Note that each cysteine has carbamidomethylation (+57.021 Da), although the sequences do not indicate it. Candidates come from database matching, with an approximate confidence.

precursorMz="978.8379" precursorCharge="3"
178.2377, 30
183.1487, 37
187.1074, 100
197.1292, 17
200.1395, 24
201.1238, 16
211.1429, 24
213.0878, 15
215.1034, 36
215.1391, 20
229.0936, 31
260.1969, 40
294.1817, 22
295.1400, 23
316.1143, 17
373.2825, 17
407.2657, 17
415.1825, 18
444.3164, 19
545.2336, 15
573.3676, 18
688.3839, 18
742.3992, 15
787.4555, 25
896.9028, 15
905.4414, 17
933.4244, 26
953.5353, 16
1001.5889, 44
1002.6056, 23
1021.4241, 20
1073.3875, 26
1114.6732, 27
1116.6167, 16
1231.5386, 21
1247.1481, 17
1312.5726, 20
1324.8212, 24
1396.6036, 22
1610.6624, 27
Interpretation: DVNNFDQDFTREEPILTLVDEAIIK, probable
Modifications: none | Calculated mass: 2933.4658 Da | Error: +8.9 ppm | Matched intensity: 57% | Backbone bonds with an ion: 10 of 24 | Protein: Protein kinase C epsilon type (Prkce, P16054) | Position in protein: 694-718 | Taxon: Mus musculus | Neutral mass: 2933.492 Da
Interpreted peaks: 260.1969 [y2], 373.2825 [y3], 444.3164 [y4], 573.3676 [y5], 688.3839 [y6], 787.4555 [y7], 1001.5889 [y9], 1114.6732 [y10], 1324.8212 [y12], 215.1034 [b2], 1610.6624 [b13], 187.1074 [a2], 183.1487 [internal PI-CO], 197.1292 [internal LT-H2O], 211.1429 [internal PI], 215.1391 [internal LT], 229.0936 [internal NN], 316.1143 [internal DEA], 415.1825 [internal VDEA]

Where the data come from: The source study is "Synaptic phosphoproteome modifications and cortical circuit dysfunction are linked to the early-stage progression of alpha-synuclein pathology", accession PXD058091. This sample is of Mus musculus origin. Recorded for this sample: strain: C57; material: sensorimotor cortex homogenate; treatment: alpha-synuclein preformed fibrils; time: 3 months post-injection; extract: phosphopeptide enrichment (PolyMAC). Protein cleavage by trypsin. The instrument was Orbitrap Fusion Lumos, and the fragmentation method was HCD.